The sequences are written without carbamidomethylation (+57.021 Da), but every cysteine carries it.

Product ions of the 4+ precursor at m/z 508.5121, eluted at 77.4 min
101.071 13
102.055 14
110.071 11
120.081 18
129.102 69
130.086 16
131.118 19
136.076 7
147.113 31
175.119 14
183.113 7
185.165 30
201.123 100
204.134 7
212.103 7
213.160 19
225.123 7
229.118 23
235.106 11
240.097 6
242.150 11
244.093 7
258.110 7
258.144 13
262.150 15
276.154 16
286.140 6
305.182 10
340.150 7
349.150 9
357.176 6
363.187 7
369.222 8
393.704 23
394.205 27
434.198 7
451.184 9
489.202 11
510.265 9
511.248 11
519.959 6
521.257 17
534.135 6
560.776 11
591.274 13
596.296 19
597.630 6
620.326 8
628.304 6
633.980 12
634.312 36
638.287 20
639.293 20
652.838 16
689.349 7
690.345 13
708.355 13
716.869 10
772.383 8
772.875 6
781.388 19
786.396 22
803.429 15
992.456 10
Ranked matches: {"IQDLEQLAKEQDKESEK": "confident"}
Modifications: none | Matched intensity: 36% | Bond coverage: 12 of 16 | From protein: Vesicle transport protein SEC20 (BNIP1, Q12981) | Position in protein: 58-74 | Species: Homo sapiens | Order not fixed by the main ion series: I1-Q2, E10-D12, K13-E14
Fragment assignments: y(1)+ 147.113, y(2)+ 276.154, y(3)+ 363.187, y(5)+ 620.326, y(8)+ 992.456, y(9)++ 560.776, y(10)++ 596.296, y(11)++ 652.838, y(12)++ 716.869, y(13)++ 781.388, y(13)+++ 521.257, b(2)+ 242.150, b(3)+ 357.176, y(1)-H2O+ 129.102, y(1)-NH3+ 130.086, y(2)-H2O+ 258.144, y(12)-NH3++ 708.355, y(13)-H2O++ 772.383, y(13)-NH3++ 772.875, b(2)-NH3+ 225.123, b(3)-NH3+ 340.150, Imm-Q 101.071, Imm-E 102.055

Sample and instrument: Derived from Homo sapiens. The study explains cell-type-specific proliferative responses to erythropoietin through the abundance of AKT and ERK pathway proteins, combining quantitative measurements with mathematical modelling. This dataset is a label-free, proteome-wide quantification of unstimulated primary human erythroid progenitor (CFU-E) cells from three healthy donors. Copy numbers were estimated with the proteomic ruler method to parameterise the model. Proteins were cut into peptides with trypsin. The peptide ions were fragmented by HCD.